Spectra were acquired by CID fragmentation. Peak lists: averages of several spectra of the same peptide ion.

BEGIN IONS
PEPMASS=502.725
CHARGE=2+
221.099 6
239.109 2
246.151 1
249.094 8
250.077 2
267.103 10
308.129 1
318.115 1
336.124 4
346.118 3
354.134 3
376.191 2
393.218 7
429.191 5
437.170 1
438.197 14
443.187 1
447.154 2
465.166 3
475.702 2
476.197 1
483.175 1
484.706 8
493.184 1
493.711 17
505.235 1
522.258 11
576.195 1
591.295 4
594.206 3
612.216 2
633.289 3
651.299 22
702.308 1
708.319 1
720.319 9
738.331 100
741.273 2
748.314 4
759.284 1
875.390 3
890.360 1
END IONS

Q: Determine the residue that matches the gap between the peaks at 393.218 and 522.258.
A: For a gap of 129.040, the match is glutamate (E), with residue mass 129.043.

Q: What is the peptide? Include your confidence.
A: EHSEEFAR - 99%

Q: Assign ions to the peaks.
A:
246.151: y_2
393.218: y_3
522.258: y_4
651.299: y_5
738.331: y_6
875.390: y_7
438.197: y_7^2+
267.103: b_2
354.134: b_3
483.175: b_4
612.216: b_5
759.284: b_6
376.191: y_3-NH3
505.235: y_4-NH3
633.289: y_5-H2O
720.319: y_6-H2O
429.191: y_7-H2O^2+
249.094: b_2-H2O
336.124: b_3-H2O
465.166: b_4-H2O
594.206: b_5-H2O
741.273: b_6-H2O
239.109: a_2
493.711: parent-H2O^2+
346.118: internal-SEE
493.184: internal-SEEF

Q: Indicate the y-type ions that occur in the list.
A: y2, y3, y4, y5, y6 and y7.